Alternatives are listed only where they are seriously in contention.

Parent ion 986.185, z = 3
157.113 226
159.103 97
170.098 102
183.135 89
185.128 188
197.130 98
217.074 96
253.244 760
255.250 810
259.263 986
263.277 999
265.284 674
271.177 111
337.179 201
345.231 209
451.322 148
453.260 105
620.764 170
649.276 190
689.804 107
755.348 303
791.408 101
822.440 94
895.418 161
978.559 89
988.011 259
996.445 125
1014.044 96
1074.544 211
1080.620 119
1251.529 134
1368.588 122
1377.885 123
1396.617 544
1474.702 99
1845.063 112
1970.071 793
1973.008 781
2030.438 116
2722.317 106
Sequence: [+304.2071]-GC[+57.0215]C[+57.0215]NVTDEGVLALALNC[+57.0215]QLLK[+304.2071]
Estimated confidence: uncertain, 60%
Peak annotations: 451.32 (y1), 895.42 (b5), 996.45 (b6), 1396.62 (b10)

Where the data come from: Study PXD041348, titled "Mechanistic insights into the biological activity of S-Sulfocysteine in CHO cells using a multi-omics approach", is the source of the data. Source species: Cricetulus griseus. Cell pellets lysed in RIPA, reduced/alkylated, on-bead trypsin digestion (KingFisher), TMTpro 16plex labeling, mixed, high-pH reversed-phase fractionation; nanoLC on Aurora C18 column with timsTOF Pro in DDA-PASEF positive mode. Recorded for this sample: run type: fraction series; strain: CHO-K1 GS; material: cells; extract: tryptic peptides, high pH reversed-phase fraction; fraction: fraction 3. The digestion used trypsin. Run on timsTOF Pro.